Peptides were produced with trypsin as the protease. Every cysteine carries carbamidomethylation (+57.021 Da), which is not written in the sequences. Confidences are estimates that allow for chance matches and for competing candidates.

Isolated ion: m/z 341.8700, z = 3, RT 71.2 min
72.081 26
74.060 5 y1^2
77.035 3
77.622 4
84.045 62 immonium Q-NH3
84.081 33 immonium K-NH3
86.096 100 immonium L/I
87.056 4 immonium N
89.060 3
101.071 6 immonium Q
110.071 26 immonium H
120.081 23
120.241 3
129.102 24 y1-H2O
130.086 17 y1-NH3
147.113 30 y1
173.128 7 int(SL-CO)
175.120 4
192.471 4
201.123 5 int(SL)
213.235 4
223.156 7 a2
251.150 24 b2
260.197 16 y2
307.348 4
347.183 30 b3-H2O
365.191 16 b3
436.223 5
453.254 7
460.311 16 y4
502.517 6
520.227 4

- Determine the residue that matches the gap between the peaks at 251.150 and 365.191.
  Between the peaks lies a gap of 114.041, matching asparagine (N), for which the residue mass is 114.043.

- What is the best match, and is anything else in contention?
  HLNAQSLLK, 0.99

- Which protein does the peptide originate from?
  Uncharacterized protein (BIZ48_07615, A0A1Q9JBX2, Helicobacter pylori), residues 244 to 252 (shared; other genes: 5).

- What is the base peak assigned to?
  m/z 86.096 = immonium L/I; the immonium ion of leucine or isoleucine.

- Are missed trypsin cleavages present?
  No, none.

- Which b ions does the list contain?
  b2 and b3.